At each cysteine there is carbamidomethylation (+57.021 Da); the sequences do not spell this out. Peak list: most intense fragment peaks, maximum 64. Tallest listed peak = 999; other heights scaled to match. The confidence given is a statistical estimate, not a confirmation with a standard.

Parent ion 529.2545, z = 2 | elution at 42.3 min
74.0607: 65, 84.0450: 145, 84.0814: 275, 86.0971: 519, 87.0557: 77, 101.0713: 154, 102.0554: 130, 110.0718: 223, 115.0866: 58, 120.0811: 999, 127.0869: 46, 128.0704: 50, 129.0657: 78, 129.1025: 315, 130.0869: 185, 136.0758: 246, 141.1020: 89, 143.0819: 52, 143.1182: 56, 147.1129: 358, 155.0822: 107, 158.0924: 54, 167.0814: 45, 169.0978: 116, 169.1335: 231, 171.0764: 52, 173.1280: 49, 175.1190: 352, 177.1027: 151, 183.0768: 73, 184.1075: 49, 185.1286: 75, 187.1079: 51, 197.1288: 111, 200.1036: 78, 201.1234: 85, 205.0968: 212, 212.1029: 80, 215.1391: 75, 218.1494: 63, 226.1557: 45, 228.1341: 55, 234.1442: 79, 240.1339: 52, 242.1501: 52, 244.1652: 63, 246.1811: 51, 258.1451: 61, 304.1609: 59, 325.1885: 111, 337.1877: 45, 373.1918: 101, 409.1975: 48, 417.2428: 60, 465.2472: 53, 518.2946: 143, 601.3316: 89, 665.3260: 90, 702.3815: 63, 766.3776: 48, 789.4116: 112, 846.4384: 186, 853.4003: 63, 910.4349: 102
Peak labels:
m/z 175.1190: y1 +R
m/z 304.1609: y2 +E
m/z 417.2428: y3 +I
m/z 518.2946: y4 +T
m/z 665.3260: y5 +M[Oxidation]
m/z 766.3776: y6 +T
m/z 853.4003: y7 +S
m/z 910.4349: y8 +G
m/z 205.0968: b2 +FG
m/z 158.0924: y1-17
m/z 601.3316: y5-64
m/z 702.3815: y6-64
m/z 789.4116: y7-64
m/z 177.1027: a2
m/z 74.0607: immonium T
m/z 84.0450: immonium E-18
m/z 86.0971: immonium L/I
m/z 102.0554: immonium E
m/z 120.0811: immonium F
Best match: FGSTM[Oxidation]TIER [almost certain, 99%]
Mods: oxidation on M5
Formula: C44H72N12O16S
Bond coverage: 8 of 8
Source protein: NCAM (Neural cell adhesion molecule) homolog (ncam-1, Q8MQ86)
Protein positions: 97-105
Measured neutral mass: 1056.494 Da
Order not shown by the fragments: none

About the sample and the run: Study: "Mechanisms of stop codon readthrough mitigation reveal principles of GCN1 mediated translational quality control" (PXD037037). Organisms in this study: Caenorhabditis elegans and Homo sapiens. Digestion was done with trypsin. Peptides were fragmented with HCD and the spectra were recorded on Q Exactive HF.